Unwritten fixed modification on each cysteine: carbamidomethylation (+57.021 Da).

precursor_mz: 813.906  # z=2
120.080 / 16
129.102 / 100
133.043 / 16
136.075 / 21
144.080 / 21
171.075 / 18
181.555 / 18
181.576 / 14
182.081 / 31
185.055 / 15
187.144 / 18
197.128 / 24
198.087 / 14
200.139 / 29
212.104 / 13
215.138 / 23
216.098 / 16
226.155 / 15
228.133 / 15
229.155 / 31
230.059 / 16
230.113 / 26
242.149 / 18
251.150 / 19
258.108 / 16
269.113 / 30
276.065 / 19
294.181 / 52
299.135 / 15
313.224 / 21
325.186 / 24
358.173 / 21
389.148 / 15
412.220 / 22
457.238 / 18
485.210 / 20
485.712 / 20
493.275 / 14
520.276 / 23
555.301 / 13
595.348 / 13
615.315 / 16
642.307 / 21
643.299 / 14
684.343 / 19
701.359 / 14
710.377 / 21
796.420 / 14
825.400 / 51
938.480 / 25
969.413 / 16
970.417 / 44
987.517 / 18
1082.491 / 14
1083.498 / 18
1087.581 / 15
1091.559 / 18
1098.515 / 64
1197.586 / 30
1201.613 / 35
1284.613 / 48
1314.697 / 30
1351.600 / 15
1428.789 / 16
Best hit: LTQSVCLDDTTVKF
Estimated confidence: 99%
Source protein: Ras-related protein Rab-5B (RAB5B, P61020)
Position in protein: 58-71
Species: Homo sapiens
Order not shown by the fragments: L1-T2, T10-V12, K13-F14
Fragment matches: Imm-F = 120.080 | Imm-C(cam) = 133.043 | a2 = 187.144 | b2-H2O = 197.128 | b2 = 215.138 | y2 = 294.181 | b3-H2O = 325.186 | int(CLD) = 389.148 | b4-H2O = 412.220 | y5 = 595.348 | y6 = 710.377 | y7 = 825.400 | y8 = 938.480 | y9 = 1098.515 | y10 = 1197.586 | y11 = 1284.613

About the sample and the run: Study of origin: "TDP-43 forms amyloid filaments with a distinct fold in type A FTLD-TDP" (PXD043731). Sample: Homo sapiens. The peptides result from digestion with chymotrypsin. Spectra were recorded on Orbitrap Eclipse using HCD fragmentation.